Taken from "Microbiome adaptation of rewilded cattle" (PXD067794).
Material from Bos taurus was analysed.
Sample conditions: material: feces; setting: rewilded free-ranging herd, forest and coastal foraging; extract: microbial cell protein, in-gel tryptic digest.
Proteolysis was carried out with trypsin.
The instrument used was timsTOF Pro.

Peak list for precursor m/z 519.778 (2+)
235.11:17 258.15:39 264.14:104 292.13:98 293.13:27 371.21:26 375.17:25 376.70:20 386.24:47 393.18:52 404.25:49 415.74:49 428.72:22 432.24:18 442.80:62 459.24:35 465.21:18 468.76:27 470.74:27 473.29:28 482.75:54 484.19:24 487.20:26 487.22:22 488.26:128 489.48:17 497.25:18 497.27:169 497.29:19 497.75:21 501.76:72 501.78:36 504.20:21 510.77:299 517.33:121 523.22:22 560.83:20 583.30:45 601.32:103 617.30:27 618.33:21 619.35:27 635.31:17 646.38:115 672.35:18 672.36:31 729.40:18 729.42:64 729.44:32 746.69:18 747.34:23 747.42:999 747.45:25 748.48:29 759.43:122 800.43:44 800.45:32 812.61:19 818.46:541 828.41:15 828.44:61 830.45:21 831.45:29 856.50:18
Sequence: (cam)-YATELKEK [80%]
Neutral mass: 1037.541 Da
What each peak is:
258.15,y2-H2O
264.14,a2
292.13,b2
375.17,b3-H2O
386.24,y3-H2O
393.18,b3
404.25,y3
504.20,b4-H2O
510.77,parent-H2O^2
517.33,y4
617.30,b5-H2O
635.31,b5
646.38,y5
729.42,y6-H2O
747.42,y6
800.45,y7-H2O
818.46,y7